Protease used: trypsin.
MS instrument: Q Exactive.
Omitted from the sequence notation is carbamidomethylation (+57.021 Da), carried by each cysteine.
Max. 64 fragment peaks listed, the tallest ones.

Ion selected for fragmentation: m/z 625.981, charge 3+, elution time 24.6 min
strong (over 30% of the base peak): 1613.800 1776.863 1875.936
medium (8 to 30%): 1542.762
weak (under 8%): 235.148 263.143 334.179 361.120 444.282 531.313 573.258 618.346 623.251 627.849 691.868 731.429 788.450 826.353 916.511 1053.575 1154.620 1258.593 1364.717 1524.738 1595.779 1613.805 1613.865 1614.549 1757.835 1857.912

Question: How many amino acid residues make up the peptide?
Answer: 17 amino acid residues.

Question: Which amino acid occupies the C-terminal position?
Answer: K (lysine).

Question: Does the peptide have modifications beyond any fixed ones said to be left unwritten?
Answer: No, none.

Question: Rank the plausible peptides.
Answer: VYACEVTHQGLSSPVTK 99%

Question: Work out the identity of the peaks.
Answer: y15 (1613.800), precursor (1875.936), y16 (1776.863), y14 (1542.762), y13++ (691.868), y11 (1154.620), a2 (235.148), y8 (788.450), y6 (618.346), b2 (263.143), y15-H2O (1595.779), y9 (916.511), y10 (1053.575), y4 (444.282), b3 (334.179), y7 (731.429), b5 (623.251), y5 (531.313), b10++ (573.258), y14-H2O (1524.738), b11 (1258.593), int(ACE) (361.120), y13-H2O (1364.717)

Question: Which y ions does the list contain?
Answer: y4, y5, y6, y7, y8, y9, y10, y11, y13, y14, y15 and y16.

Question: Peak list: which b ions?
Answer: b2, b3, b5, b10 and b11.

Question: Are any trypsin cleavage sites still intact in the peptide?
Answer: Count: 0.

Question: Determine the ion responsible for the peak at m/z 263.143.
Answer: m/z 263.143 is due to b2, that is, the first 2 residues (VY), charge 1+.